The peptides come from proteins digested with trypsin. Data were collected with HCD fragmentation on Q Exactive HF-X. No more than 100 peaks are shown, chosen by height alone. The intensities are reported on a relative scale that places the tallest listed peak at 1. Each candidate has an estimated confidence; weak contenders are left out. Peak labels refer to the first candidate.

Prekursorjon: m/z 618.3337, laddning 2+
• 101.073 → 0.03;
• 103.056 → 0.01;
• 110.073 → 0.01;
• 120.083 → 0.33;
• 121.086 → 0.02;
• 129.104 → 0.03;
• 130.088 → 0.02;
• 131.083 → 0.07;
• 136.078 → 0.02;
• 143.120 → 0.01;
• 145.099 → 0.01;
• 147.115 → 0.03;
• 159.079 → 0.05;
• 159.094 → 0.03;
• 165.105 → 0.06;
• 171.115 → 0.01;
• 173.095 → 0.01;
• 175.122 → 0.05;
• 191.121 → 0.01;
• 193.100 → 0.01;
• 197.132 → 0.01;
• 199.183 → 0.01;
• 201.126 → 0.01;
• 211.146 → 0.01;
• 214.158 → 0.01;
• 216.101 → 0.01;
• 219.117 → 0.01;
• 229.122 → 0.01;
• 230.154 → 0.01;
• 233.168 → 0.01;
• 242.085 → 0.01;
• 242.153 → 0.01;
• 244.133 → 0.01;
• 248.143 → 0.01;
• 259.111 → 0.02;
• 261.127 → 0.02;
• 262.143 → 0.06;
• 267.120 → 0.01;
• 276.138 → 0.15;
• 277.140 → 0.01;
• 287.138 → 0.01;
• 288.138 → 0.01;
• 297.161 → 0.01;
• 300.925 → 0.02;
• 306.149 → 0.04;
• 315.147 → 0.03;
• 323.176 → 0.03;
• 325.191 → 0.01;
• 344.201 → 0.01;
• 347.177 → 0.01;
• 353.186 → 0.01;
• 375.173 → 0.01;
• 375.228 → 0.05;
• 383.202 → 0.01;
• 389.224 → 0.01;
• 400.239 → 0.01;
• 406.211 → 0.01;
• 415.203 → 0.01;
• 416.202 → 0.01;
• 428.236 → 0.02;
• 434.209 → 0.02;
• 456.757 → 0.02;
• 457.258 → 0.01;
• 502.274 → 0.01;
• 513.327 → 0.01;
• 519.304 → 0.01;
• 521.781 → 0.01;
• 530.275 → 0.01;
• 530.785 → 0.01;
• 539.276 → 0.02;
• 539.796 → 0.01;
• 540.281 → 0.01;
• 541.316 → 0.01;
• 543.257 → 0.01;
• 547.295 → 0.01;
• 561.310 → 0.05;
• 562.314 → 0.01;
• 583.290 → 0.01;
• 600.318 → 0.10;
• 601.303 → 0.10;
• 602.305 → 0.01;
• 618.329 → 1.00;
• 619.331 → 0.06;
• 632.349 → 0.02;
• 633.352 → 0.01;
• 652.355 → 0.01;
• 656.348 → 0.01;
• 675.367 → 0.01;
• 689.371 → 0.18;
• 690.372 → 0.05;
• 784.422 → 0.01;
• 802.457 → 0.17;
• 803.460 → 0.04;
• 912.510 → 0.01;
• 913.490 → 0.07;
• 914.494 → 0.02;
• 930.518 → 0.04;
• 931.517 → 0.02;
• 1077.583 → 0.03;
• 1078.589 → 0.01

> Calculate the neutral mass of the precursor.
Taking the proton mass 1.00728 off the m/z and then multiplying by 2 gives 1234.653 Da.

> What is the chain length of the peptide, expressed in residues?
Length: 11 residues.

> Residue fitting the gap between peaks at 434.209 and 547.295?
Gap 113.086: leucine or isoleucine (L/I), residue mass 113.084.

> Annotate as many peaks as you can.
immonium Q = 101.073, immonium F = 120.083, immonium F isotope = 121.086, y1-H2O = 129.104, y1-NH3 = 130.088, a2 = 131.083, internal-LG-CO = 143.120, y1 = 147.115, b2 = 159.079, immonium W = 159.094, internal-LG = 171.115, internal-AF-CO = 191.121, internal-LD-CO = 201.126, internal-QL-CO = 214.158, internal-AF = 219.117, internal-LD = 229.122, internal-QL = 242.153, y2-H2O = 244.133, internal-FQ-CO = 248.143, y2 = 262.143, internal-FQ = 276.138, internal-FQ isotope = 277.140, b3-H2O = 288.138, b3 = 306.149, internal-GAW = 315.147, internal-AFQ = 347.177, y3 = 375.228, internal-FQL = 389.224, a4 = 406.211, internal-WLD = 415.203, internal-LGAW = 428.236, b4 = 434.209, y8-H2O++ = 456.757, y8-H2O++ isotope = 457.258, y9-NH3++ = 530.785, b5 = 547.295, y4 = 561.310, y4 isotope = 562.314, prec++ = 618.329, y5 = 632.349, y5 isotope = 633.352, y6 = 689.371, y6 isotope = 690.372, y7 = 802.457, y7 isotope = 803.460, y8-H2O = 912.510, y8-NH3 = 913.490, y8-NH3 isotope = 914.494, y8 = 930.518, y8 isotope = 931.517, y9 = 1077.583, y9 isotope = 1078.589

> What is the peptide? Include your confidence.
SAFQLGAWLDK
How sure: 99%
Other possibilities: none close

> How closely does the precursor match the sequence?
The error is +14.7 ppm relative to the theoretical m/z of 618.3246.

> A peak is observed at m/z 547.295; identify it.
m/z 547.295: b5, the first 5 residues (SAFQL), charge 1+.